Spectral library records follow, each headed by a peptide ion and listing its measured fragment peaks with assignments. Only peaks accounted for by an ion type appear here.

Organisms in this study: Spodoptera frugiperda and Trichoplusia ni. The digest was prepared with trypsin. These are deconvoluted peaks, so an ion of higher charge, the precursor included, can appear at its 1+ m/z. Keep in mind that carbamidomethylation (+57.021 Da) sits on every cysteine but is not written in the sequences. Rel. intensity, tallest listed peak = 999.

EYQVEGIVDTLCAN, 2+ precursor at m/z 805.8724
```
(133.043, 567) Imm-C(cam)
(133.061, 803) y1
(136.076, 244) Imm-Y
(143.118, 68) internal-GI-CO
(171.113, 81) internal-GI
(186.087, 98) y2-H2O
(187.071, 522) y2-NH3
(187.107, 48) internal-VD-CO
(187.144, 85) internal-TL-CO
(189.087, 55) internal-DT-CO
(197.128, 58) internal-TL-H2O
(199.071, 77) internal-DT-H2O
(200.139, 147) internal-QV-CO
(201.124, 60) internal-VE-CO
(204.079, 529) internal-CA-CO
(204.098, 533) y2
(211.108, 77) internal-VE-H2O
(215.103, 104) internal-VD
(215.139, 103) internal-TL
(217.082, 134) internal-DT
(228.134, 141) internal-QV
(229.118, 171) internal-VE
(232.075, 826) internal-CA
(265.118, 261) a2
(274.122, 218) internal-LC
(275.102, 353) b2-H2O
(286.139, 167) internal-VEG
(292.129, 333) internal-YQ
(298.140, 167) internal-VDT-H2O
(300.156, 150) internal-EGI
(316.150, 169) internal-VDT
(346.117, 111) y3-H2O
(347.101, 174) y3-NH3
(357.179, 89) internal-QVE
(364.128, 653) y3
(375.170, 90) internal-TLC
(403.161, 999) b3-H2O
(421.171, 503) b3
(477.213, 56) y4
(502.227, 286) b4-H2O
(520.239, 197) b4
(561.231, 48) y5-NH3
(578.257, 43) y5
(631.271, 84) b5-H2O
(649.281, 101) b5
(688.290, 179) b6-H2O
(706.303, 178) b6
(791.395, 44) a7
(801.375, 146) b7-H2O
(819.388, 263) b7
(918.457, 82) b8
```
ID confidence: 0.99

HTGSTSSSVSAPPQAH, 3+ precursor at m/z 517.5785
```
(110.072, 676) Imm-H
(156.077, 231) y1
(209.104, 103) y2-H2O
(211.120, 32) a2
(227.114, 174) y2
(239.114, 177) b2
(256.129, 86) internal-SAP
(258.144, 43) internal-VSA
(275.144, 284) y5^2
(297.156, 123) internal-PQA
(323.171, 153) internal-PPQ
(338.145, 66) y3-NH3
(364.155, 133) b8-H2O^2
(383.168, 42) b4
(394.209, 258) internal-APPQ
(452.226, 370) y4
(484.214, 92) b5
(549.278, 999) y5
(553.235, 238) b6-H2O
(571.247, 136) b6
(620.315, 63) y6
(640.265, 191) b7-H2O
(658.277, 66) b7
(707.348, 117) y7
(717.320, 31) a8
(727.300, 325) b8-H2O
(745.309, 152) b8
(826.366, 42) b9-H2O
(913.401, 92) b10-H2O
```
ID confidence: 0.99

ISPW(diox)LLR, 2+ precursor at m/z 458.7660
```
(112.087, 17) Imm-R-NH3
(158.092, 32) y1-NH3
(173.129, 340) a2
(175.119, 243) y1
(183.113, 37) b2-H2O
(201.123, 180) b2
(271.175, 40) y2-NH3
(288.203, 57) y2
(401.287, 157) y3
(429.214, 86) internal-PW(diox)L
(542.298, 15) internal-PW(diox)LL
(602.330, 217) y4-NH3
(619.356, 224) y4
(699.385, 33) y5-NH3
(716.409, 999) y5
(803.442, 210) y6
```
ID confidence: 0.90

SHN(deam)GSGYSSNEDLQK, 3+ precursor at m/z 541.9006
```
(110.072, 256) Imm-H
(129.103, 233) y1-H2O
(130.087, 152) y1-NH3
(136.076, 999) Imm-Y
(147.077, 66) internal-SS-CO
(147.113, 192) y1
(157.061, 50) internal-SS-H2O
(175.072, 36) internal-SS
(197.104, 43) a2
(201.124, 36) internal-DL-CO
(202.082, 52) internal-SN
(207.088, 24) b2-H2O
(225.098, 309) b2
(226.082, 20) internal-NE-H2O
(227.067, 21) internal-ED-H2O
(229.118, 24) internal-DL
(242.150, 54) internal-LQ
(244.093, 59) internal-NE
(245.075, 30) internal-ED
(253.094, 84) internal-HN(deam)
(257.161, 92) y2-H2O
(258.145, 214) y2-NH3
(275.172, 107) y2
(322.115, 47) b3-H2O
(340.122, 88) b3
(357.178, 23) internal-DLQ
(359.120, 70) internal-NED
(388.256, 105) y3
(397.144, 46) b4
(446.151, 34) internal-SNED
(466.167, 44) b5-H2O
(472.205, 25) internal-NEDL
(484.177, 45) b5
(503.284, 103) y4
(523.189, 195) b6-H2O
(614.314, 45) y5-H2O
(632.326, 94) y5
(676.269, 145) a7
(686.250, 43) b7-H2O
(704.261, 143) b7
(729.344, 51) y6-NH3
(746.370, 119) y6
(773.285, 61) b8-H2O
(791.296, 41) b8
(816.376, 33) y7-NH3
(833.403, 89) y7
(903.406, 26) y8-NH3
(920.434, 63) y8
```
ID confidence: 0.99

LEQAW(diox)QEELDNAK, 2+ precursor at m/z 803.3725
```
(129.102, 573) y1-H2O
(130.087, 271) y1-NH3
(147.113, 706) y1
(200.139, 94) y2-H2O
(201.124, 73) y2-NH3
(215.139, 999) a2
(218.150, 417) y2
(243.134, 628) b2
(315.166, 179) y3-NH3
(332.193, 498) y3
(371.192, 301) b3
(418.173, 170) internal-QAW(diox)
(442.229, 83) b4
(447.218, 388) y4
(472.203, 67) internal-ELDN
(560.302, 421) y5
(671.337, 71) y6-H2O
(689.348, 384) y6
(800.372, 143) y7-H2O
(818.390, 399) y7
(928.434, 76) y8-H2O
(929.423, 302) y8-NH3
(946.452, 189) y8
(1147.487, 255) y9-NH3
(1164.515, 176) y9
(1235.555, 360) y10
(1345.598, 379) y11-H2O
(1363.620, 84) y11
```
ID confidence: 0.90